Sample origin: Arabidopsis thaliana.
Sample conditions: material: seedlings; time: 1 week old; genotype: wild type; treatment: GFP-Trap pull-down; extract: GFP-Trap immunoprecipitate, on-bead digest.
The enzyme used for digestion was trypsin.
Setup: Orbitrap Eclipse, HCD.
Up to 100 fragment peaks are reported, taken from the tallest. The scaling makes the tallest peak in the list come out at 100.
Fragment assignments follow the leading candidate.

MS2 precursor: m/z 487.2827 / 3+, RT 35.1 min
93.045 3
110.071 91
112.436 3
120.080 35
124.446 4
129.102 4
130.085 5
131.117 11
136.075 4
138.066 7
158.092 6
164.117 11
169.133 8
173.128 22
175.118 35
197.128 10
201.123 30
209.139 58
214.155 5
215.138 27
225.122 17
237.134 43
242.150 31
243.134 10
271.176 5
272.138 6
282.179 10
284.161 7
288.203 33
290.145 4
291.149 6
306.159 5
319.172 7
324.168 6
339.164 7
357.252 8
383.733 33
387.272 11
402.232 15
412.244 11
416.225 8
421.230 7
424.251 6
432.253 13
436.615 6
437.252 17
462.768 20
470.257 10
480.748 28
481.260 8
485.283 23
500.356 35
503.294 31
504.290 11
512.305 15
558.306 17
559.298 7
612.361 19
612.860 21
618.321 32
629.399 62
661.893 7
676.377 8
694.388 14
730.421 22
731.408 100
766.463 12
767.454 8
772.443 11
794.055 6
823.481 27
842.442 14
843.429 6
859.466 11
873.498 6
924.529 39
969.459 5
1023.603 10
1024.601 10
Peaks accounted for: immonium H 110.07, y(1)-NH3 158.09, internal SL-CO 173.13, y(1) 175.12, internal SL 201.12, a(2) 209.14, internal EI-CO 215.14, internal EI-H2O 225.12, b(2) 237.13, internal EI 243.13, y(2)-NH3 271.18, y(2) 288.20, b(3)-H2O 306.16, b(3) 324.17, y(6) 2+ 383.73, y(3) 387.27, y(7) 2+ 412.24, b(8) 2+ 416.23, b(4) 437.25, y(8) 2+ 462.77, b(9) 2+ 480.75, y(4) 500.36, y(9)-H2O 2+ 503.29, y(9) 2+ 512.31, y(11) 2+ 612.36, y(11) 2+ 13C 612.86, y(5) 629.40, y(12) 2+ 661.89, b(7)-H2O 676.38, b(7) 694.39, parent 2+ 730.42, y(6) 766.46, y(7) 823.48, y(8) 924.53, y(9) 1023.60, y(9) 13C 1024.60
Peptide candidates:
1. HVSLVTGHEIVIR (very strong)
Error: -3.0 ppm | Explained intensity: 62% | Bonds covered: 12 of 12 | Measured neutral mass: 1458.826 Da | Order taken from the database: none